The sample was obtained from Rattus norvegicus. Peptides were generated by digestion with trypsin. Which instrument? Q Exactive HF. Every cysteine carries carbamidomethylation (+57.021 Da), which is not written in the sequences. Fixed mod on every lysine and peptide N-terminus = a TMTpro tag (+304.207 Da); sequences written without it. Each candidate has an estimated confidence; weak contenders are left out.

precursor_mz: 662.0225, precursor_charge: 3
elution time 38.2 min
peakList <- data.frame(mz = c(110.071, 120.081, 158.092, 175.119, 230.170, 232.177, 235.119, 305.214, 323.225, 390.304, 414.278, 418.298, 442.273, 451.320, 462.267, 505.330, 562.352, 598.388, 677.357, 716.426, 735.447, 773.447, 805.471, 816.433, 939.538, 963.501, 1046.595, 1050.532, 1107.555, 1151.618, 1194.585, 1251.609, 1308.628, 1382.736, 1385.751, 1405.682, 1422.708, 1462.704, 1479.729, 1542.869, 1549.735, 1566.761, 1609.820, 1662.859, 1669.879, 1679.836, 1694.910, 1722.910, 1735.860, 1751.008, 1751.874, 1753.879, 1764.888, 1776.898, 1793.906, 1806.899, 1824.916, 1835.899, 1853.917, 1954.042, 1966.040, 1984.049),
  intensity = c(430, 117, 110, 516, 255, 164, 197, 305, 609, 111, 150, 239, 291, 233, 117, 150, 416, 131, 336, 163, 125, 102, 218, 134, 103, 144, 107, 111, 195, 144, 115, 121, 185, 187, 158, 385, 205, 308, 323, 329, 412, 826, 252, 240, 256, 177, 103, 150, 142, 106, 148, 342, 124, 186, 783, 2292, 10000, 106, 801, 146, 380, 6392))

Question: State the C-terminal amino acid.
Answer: The residue is arginine (R).

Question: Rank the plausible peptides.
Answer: LSGPGGSGSFRSQSLSR [firm, 99%]

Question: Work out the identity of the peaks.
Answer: 175.119 is y1+ | 462.267 is y4+ | 677.357 is y6+ | 1422.708 is y14+ | 1479.729 is y15+ | 1566.761 is y16+ | 418.298 is b1+ | 505.330 is b2+ | 562.352 is b3+ | 716.426 is b5+ | 773.447 is b6+ | 1609.820 is b14+ | 1722.910 is b15+ | 158.092 is y1-NH3+ | 816.433 is y7-NH3+ | 963.501 is y8-NH3+ | 1050.532 is y9-NH3+ | 1107.555 is y10-NH3+ | 1194.585 is y11-NH3+ | 1251.609 is y12-NH3+ | 1308.628 is y13-NH3+ | 1405.682 is y14-NH3+ | 1462.704 is y15-NH3+ | 1549.735 is y16-NH3+ | 390.304 is a1+ | 1694.910 is a15+ | 1984.049 is precursor+ | 120.081 is Imm-F | 305.214 is intact tag